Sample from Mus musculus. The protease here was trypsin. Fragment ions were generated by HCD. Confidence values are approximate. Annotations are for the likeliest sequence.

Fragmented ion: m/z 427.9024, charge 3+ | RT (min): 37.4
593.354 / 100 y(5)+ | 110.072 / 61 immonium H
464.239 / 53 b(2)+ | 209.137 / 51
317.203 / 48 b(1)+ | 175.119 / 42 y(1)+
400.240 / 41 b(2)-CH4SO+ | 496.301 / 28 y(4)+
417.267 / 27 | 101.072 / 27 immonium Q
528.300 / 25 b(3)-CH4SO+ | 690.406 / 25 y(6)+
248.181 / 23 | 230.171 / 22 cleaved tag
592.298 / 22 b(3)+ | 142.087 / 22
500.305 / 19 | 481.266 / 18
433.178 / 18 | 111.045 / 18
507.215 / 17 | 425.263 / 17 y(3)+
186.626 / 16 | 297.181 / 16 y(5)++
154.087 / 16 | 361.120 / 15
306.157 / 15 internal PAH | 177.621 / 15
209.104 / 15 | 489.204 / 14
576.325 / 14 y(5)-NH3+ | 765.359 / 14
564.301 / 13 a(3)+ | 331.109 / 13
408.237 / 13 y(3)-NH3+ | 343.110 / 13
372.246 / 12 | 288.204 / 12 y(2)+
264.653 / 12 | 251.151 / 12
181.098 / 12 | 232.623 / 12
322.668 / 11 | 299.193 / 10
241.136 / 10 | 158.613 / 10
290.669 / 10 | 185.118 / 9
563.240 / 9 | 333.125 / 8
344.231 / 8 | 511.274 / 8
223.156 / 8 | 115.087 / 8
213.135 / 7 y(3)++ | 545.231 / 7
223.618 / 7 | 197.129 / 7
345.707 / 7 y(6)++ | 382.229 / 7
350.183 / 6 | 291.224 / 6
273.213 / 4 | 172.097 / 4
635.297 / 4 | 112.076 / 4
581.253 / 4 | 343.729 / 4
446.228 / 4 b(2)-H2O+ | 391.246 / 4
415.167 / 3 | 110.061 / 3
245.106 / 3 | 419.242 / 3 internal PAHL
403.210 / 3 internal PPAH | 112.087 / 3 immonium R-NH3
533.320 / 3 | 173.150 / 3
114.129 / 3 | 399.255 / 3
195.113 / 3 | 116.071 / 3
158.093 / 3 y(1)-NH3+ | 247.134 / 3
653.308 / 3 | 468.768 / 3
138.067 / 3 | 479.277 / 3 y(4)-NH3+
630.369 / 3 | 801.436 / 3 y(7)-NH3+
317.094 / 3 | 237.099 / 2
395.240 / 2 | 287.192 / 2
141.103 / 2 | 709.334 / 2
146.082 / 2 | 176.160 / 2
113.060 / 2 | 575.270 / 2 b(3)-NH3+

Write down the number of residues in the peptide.
Length: 9 residues.

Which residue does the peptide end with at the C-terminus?
Arginine, symbol R.

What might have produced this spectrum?
[+229.1629]-SM[+15.9949]QPPAHLR
Conf.: firm
Runners-up: none in contention

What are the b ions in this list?
b1, b2 and b3.

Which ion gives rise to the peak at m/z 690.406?
The ion at m/z 690.406 is y(6)+, corresponding to the last 6 residues (PPAHLR), charge 1+.

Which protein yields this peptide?
LIM zinc-binding domain-containing Nebulette (Nebl, Q9DC07), residues 205 to 213.

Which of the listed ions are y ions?
y1, y2, y3, y4, y5 and y6.